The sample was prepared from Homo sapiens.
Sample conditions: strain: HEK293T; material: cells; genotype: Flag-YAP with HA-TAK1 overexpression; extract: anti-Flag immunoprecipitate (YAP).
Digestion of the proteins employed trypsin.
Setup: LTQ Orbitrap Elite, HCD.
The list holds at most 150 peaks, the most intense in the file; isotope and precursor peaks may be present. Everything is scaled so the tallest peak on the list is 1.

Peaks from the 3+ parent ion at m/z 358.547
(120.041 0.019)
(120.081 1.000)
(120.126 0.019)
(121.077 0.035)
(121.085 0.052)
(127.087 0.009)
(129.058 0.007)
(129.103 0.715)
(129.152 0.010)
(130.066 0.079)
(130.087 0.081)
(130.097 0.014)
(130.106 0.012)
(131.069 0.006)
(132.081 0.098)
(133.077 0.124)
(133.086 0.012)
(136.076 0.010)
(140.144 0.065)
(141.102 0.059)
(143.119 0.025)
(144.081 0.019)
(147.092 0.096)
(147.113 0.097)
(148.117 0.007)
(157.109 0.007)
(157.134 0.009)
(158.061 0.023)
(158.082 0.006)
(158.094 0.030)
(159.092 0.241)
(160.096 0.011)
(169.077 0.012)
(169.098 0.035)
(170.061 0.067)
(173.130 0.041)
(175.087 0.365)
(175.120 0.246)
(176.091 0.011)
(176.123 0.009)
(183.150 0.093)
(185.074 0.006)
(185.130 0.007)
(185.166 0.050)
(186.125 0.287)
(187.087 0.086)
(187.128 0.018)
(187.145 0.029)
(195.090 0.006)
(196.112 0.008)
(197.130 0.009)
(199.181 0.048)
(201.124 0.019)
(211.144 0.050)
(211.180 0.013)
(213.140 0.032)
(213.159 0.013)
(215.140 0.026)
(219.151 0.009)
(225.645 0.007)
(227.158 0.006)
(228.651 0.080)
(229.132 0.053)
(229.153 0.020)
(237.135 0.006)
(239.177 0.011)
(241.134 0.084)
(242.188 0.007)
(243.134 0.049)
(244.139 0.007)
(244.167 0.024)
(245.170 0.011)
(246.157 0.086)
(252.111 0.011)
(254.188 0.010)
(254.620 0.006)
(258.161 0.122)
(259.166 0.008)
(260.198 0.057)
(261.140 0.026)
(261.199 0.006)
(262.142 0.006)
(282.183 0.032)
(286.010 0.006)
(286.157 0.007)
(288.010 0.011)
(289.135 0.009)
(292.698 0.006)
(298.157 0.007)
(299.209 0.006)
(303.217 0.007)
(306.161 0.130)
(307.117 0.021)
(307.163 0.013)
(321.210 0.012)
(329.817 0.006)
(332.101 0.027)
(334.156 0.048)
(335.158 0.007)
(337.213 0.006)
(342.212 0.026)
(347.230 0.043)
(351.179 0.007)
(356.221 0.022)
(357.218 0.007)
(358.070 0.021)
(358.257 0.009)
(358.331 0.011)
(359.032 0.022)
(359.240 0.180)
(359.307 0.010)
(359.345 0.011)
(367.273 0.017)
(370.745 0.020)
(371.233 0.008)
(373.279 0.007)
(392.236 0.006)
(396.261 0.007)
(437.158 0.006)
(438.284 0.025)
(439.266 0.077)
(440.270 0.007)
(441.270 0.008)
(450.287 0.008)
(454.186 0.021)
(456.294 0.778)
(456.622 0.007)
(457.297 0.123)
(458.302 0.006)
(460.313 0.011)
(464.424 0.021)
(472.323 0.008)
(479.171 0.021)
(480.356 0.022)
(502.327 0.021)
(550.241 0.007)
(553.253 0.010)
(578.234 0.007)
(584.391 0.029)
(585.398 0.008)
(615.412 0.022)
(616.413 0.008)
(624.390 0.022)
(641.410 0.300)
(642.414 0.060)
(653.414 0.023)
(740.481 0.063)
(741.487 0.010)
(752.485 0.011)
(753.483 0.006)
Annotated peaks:
  120.081 Imm-F
  121.085 Imm-F isotope
  157.109 y1-H2O
  157.134 internal IA-CO
  158.094 y1-NH3
  159.092 Imm-W
  160.096 Imm-W isotope
  175.120 y1
  176.123 y1 isotope
  183.150 internal PI-CO
  185.130 internal IA
  186.125 internal GK
  187.128 internal GK isotope
  211.144 internal PI
  228.651 y4^2+
  229.132 y2-NH3
  229.153 y4^2+ isotope
  246.157 y2
  258.161 internal WV-CO
  259.166 internal WV-CO isotope
  282.183 internal PIA
  286.157 internal WV
  292.698 y5^2+
  306.161 a2
  307.163 a2 isotope
  321.210 y6^2+
  334.156 b2
  335.158 b2 isotope
  342.212 y3-NH3
  370.745 y7^2+
  396.261 internal GKPI
  438.284 y4-H2O
  439.266 y4-NH3
  440.270 y4-NH3 isotope
  456.294 y4
  457.297 y4 isotope
  458.302 y4 2nd isotope
  584.391 y5
  585.398 y5 isotope
  624.390 y6-NH3
  641.410 y6
  642.414 y6 isotope
  740.481 y7
  741.487 y7 isotope
Proposed sequence: FWVGKPIAR
Conf.: very high, 99%
Alternatives: -
Chemical formula: C53H80N14O10 | Calculated mass: 1072.6182 Da | Matched intensity: 54% | Cleavages seen: 6 of 8 | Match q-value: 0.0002 | Protein match: Tripartite motif-containing protein 26 (TRIM26, Q12899) | Location: 269-277 | Organism: Homo sapiens | Measured neutral mass: 1072.619 Da | Residues whose order the peaks leave open: F1-W2, P6-I7